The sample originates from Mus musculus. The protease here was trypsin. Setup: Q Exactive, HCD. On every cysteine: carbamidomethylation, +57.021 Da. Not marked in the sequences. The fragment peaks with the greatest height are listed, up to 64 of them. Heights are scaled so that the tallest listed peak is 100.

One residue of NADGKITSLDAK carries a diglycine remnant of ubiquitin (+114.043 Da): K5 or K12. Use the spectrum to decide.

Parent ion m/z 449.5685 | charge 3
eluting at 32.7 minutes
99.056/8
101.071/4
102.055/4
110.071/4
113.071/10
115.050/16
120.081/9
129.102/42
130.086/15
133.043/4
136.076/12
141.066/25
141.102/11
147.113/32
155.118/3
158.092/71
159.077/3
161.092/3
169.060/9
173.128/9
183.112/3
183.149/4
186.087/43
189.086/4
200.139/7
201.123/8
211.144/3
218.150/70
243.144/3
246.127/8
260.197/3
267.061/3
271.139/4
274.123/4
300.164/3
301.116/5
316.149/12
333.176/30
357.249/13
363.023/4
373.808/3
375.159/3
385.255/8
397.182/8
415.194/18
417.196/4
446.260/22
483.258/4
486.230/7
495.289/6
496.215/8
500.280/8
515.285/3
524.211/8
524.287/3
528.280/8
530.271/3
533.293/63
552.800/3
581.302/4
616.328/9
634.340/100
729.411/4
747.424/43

Fits K5, not K12: y2 at 218.150, y5 at 533.293 and y6 at 634.340. The modification is on K5: NADGK(+114.04)ITSLDAK.

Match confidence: 99%
What each peak is: y6 634.340; a2 158.092; y2 218.150; y5 533.293; y7 747.424; b2 186.087; y1-H2O 129.102; y1 147.113; y3 333.176; y4 446.260; internal-DGK(+114.04) 415.194; y1-NH3 130.086; y3-NH3 316.149; y6-H2O 616.328; b2-NH3 169.060; y2-NH3 201.123; internal-DGK(+114.04)I 528.280; internal-ADGK(+114.04) 486.230; y2-H2O 200.139; y8++ 495.289; b3 301.116; internal-TSLD 417.196; y7-H2O 729.411; internal-TS 189.086; internal-GK(+114.04) 300.164; internal-TS-CO 161.092; y5-H2O 515.285